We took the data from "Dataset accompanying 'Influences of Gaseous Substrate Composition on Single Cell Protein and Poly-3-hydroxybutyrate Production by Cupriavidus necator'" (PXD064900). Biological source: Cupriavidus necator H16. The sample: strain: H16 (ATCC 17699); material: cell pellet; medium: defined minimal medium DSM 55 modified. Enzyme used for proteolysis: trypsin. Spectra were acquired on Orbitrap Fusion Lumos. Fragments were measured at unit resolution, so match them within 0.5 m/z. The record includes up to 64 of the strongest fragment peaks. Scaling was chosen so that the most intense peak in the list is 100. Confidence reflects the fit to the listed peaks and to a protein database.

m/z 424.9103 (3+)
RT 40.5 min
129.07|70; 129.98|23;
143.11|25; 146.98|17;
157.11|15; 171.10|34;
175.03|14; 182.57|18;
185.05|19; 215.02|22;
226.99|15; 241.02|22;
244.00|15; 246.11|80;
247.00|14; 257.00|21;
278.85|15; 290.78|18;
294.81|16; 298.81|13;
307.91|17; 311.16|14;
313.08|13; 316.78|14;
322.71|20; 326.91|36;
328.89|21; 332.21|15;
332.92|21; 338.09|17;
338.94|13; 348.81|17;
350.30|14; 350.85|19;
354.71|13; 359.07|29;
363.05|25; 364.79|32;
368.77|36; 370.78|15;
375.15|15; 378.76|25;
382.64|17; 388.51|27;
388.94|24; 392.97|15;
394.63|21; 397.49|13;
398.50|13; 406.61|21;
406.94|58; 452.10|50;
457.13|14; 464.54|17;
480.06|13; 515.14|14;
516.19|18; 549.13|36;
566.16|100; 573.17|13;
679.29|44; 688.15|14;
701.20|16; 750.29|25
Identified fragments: 129.07 y1-18, 146.98 y1, 246.11 y2, 307.91 b6^2+, 359.07 y7^2+, 406.94 b8^2+, 452.10 y9^2+, 516.19 y10^2+
Best candidate: KLEDAGAKVDVK 99%
Matched intensity: 22%
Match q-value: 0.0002
From protein: Large ribosomal subunit protein bL12 (rplL, Q0K605)
Residues: 113-124
Organism: Cupriavidus necator
Neutral mass: 1271.709 Da
Order not shown by the fragments: K1-L2, D4-A5, A7-K8, V9-D10